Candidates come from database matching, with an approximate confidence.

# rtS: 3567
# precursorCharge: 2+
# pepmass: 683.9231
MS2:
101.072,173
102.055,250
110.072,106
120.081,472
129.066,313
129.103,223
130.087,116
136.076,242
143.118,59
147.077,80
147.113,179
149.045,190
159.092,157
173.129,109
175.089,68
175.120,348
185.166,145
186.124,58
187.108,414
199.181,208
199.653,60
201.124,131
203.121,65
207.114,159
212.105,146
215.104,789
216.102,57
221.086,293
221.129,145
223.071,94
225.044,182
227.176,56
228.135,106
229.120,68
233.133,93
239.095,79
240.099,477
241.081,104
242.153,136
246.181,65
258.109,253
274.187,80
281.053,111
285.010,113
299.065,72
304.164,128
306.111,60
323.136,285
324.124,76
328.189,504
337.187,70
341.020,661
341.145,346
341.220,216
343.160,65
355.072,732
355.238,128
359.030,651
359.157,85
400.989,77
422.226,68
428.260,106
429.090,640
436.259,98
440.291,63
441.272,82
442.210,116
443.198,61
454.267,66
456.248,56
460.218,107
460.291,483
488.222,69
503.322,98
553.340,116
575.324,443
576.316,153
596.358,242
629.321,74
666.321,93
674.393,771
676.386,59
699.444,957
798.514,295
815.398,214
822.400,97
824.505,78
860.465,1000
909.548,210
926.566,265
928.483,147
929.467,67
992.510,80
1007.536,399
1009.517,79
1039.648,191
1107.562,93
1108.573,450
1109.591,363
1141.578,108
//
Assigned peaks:
101.072 imm. Q
129.103 y1-H2O
130.087 y1-NH3
147.113 y1
187.108 a2
215.104 b2
246.181 y2
328.189 b3
341.220 y7-H2O 2+
355.238 int LIQ
441.272 b4
454.267 int PVGTV
503.322 y5
553.340 int PVGTVV
699.444 y7
798.514 y8
909.548 y9-NH3
926.566 y9
1039.648 y10
Call: DVLIQVPVGTVVK
Probability correct: 0.99
Formula: C63H111N15O18 | Calculated mass: 1365.8232 Da | Precursor error: +6.2 ppm | Share of listed intensity explained: 24% | Source protein: GTPase MTG2, mitochondrial (MTG2, P38860) | Residues: 171-183 | Organism: Saccharomyces cerevisiae
Probable co-eluting peptide: EQTFWVDSVVR, 2+, precursor 683.35. Ions: y1 175.120, b2 258.109, y2 274.187, b3 359.157, y4 460.291, y7 860.465, y8 1007.536

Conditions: The sample under study is from Saccharomyces cerevisiae. The enzyme used for digestion was trypsin. Acquired with HCD fragmentation.